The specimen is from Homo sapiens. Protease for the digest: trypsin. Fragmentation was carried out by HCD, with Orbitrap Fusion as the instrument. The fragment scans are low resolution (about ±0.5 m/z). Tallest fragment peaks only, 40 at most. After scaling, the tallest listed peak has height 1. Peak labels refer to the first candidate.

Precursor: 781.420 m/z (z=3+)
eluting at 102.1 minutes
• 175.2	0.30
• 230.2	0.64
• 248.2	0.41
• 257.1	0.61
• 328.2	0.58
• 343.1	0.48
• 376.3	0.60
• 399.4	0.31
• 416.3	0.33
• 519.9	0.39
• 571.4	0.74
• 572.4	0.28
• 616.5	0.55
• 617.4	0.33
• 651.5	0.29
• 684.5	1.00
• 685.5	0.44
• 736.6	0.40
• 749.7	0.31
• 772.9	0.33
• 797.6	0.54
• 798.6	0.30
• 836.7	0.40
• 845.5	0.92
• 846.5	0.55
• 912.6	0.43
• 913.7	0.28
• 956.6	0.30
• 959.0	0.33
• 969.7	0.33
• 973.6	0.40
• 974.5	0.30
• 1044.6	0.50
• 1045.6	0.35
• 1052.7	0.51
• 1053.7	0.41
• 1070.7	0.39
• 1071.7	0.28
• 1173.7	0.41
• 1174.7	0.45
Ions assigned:
| m/z | ion |
|---|---|
| 175.2 | y1 |
| 416.3 | y3 |
| 616.5 | y5 |
| 845.5 | y8 |
| 973.6 | y9 |
| 1044.6 | y10 |
| 1173.7 | y11 |
| 571.4 | b3 |
| 684.5 | b4 |
| 797.6 | b5 |
| 912.6 | b6 |
| 969.7 | b7 |
| 1070.7 | b8 |
| 749.7 | b12(2+) |
| 1052.7 | b8-18 |
| 572.4 | b3 iso1 |
| 798.6 | b5 iso1 |
| 846.5 | y8 iso1 |
| 913.7 | b6 iso1 |
| 974.5 | y9 iso1 |
| 1045.6 | y10 iso1 |
| 1053.7 | b8-18 iso1 |
| 1071.7 | b8 iso1 |
Possible sequences:
1. [+229.1629]-INNILDGTVEAQGGDSILQR, very high, 99%
Elemental formula: C96[13C]4H169N28[15N]O35; Theoretical neutral mass: 2341.2440 Da; Share of listed intensity explained: 59%; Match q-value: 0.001; Protein match: Protein disulfide-isomerase TMX3 (TMX3, Q96JJ7); Residues: 336-355; Taxon: Homo sapiens; Termini: one end was not made by the enzyme; Residues the ladder does not order: I1-N3, G13-D15, S16-I17, L18-Q19